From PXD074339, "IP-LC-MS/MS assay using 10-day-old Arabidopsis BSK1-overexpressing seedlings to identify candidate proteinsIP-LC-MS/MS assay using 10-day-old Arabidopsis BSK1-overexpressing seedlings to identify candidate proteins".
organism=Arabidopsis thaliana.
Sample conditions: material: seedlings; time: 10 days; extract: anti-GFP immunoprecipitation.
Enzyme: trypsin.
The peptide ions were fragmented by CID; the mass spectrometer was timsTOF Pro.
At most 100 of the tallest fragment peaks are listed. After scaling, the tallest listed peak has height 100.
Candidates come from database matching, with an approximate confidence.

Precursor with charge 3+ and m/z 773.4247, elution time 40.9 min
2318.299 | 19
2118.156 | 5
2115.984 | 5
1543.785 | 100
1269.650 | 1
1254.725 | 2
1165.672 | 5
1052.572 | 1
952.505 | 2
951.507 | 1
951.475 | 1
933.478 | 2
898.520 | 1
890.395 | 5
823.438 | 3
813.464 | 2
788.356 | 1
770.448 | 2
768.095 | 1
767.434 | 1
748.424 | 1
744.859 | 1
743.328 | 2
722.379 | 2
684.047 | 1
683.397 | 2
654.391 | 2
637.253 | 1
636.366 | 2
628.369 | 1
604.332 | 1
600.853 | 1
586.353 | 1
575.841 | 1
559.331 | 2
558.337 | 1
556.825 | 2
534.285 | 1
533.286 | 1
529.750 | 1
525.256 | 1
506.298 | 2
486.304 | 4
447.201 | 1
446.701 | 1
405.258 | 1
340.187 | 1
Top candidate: TVAAAKVEQITAALQTGTSSDKK
Posterior probability: 0.90
Also possible: nothing close
Mods: none; Elemental formula: C98H172N28O36; Mass error: +1.5 ppm; Intensity explained: 15%; Cleavages seen: 9 of 22; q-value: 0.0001; Measured neutral mass: 2317.252 Da; Residues whose order the peaks leave open: T1-V2, A3-E8, G17-K23
Explained peaks: 506.298 (b10 2+), 556.825 (b11 2+), 722.379 (y7), 748.424 (b15 2+), 767.434 (p-H2O 3+), 770.448 (b8), 823.438 (y8), 898.520 (b9), 933.478 (y9-H2O), 951.475 (y9), 1165.672 (b12-H2O), 1254.725 (b13), 2118.156 (y21)